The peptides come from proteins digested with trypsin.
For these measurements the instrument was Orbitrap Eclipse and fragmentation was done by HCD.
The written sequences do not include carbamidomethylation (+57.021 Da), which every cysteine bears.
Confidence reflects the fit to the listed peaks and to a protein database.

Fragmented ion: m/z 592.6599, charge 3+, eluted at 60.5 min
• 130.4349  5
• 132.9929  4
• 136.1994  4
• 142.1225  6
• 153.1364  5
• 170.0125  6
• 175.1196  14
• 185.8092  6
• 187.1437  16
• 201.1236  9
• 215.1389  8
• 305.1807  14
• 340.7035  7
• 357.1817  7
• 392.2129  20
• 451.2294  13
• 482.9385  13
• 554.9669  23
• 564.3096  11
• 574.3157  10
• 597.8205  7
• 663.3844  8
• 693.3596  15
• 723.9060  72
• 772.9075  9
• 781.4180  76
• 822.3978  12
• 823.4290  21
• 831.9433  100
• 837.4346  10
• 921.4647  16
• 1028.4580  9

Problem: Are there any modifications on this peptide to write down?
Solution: Negative.

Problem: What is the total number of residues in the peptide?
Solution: Peptide length = 14 residues.

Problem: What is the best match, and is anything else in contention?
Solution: ITDLRKQVEELFER
Estimated confidence: confident
Not ruled out: nothing close

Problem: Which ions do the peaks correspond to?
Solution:
ion	m/z
y1	175.1196
y3	451.2294
y4	564.3096
y5	693.3596
y6	822.3978
y7	921.4647
y11++	723.9060
y11+++	482.9385
y12++	781.4180
y13++	831.9433
y13+++	554.9669
b2	215.1389
y12-NH3++	772.9075
y13-NH3++	823.4290
b10-H2O++	597.8205
a2	187.1437